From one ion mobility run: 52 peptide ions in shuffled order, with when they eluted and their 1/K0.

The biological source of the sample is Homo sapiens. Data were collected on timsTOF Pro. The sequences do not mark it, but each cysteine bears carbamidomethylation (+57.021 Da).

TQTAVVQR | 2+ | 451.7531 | 13.8 min | 0.798
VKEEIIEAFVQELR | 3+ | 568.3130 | 83.4 min | 0.825
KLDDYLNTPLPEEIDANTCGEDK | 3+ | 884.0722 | 69.6 min | 0.989
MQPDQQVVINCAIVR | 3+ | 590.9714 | 57.2 min | 0.852
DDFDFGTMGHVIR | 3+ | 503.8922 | 65.2 min | 0.822
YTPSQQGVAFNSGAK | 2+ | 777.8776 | 35.1 min | 1.022
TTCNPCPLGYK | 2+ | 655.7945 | 33.0 min | 0.931
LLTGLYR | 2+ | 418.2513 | 44.4 min | 0.787
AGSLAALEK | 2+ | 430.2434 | 31.0 min | 0.782
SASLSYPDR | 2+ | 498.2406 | 29.0 min | 0.835
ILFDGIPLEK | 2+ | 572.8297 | 74.0 min | 0.906
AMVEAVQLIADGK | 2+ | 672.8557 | 65.2 min | 0.986
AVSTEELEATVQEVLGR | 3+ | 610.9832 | 95.3 min | 0.882
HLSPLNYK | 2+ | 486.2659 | 27.8 min | 0.862
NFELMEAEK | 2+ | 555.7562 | 47.1 min | 0.877
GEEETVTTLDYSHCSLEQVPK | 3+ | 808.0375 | 55.4 min | 1.045
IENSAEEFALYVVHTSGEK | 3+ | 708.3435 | 73.1 min | 0.988
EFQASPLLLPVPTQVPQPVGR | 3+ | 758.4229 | 90.7 min | 0.946
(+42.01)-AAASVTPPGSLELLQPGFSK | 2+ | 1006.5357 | 91.7 min | 1.229
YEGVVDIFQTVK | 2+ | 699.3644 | 75.3 min | 0.977
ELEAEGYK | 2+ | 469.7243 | 24.9 min | 0.823
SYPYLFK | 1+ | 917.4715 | 81.4 min | 1.165
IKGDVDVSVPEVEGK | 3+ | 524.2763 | 45.0 min | 0.818
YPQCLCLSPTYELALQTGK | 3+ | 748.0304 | 77.0 min | 0.979
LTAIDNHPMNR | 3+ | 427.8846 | 26.9 min | 0.780
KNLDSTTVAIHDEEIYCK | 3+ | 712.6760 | 42.1 min | 0.965
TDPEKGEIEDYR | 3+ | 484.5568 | 28.7 min | 0.773
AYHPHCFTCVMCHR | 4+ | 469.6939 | 27.5 min | 0.796
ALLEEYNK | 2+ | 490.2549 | 34.7 min | 0.847
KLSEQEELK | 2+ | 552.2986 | 18.0 min | 0.897
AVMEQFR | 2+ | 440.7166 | 32.1 min | 0.789
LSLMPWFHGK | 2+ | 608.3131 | 68.4 min | 0.918
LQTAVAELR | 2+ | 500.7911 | 38.7 min | 0.839
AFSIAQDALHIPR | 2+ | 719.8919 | 62.6 min | 1.072
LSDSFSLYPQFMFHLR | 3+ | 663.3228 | 91.2 min | 0.890
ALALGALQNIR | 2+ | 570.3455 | 62.6 min | 0.943
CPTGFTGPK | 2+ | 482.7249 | 24.9 min | 0.812
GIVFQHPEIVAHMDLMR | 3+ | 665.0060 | 67.9 min | 0.947
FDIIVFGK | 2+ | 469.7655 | 73.9 min | 0.816
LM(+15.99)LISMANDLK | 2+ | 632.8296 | 67.6 min | 0.963
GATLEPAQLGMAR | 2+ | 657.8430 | 49.6 min | 0.961
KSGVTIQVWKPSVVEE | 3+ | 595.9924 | 57.7 min | 0.814
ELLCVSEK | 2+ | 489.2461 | 36.8 min | 0.825
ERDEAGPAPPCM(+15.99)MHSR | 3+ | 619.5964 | 20.9 min | 0.820
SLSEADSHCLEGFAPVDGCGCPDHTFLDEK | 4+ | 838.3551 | 65.8 min | 1.051
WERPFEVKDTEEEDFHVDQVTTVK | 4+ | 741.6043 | 58.7 min | 0.985
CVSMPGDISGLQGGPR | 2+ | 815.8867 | 55.5 min | 1.044
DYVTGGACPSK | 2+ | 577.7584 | 25.7 min | 0.892
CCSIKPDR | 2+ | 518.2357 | 4.5 min | 0.852
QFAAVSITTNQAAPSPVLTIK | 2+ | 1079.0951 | 75.0 min | 1.239
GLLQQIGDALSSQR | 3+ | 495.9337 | 80.0 min | 0.798
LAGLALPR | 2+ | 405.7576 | 51.0 min | 0.774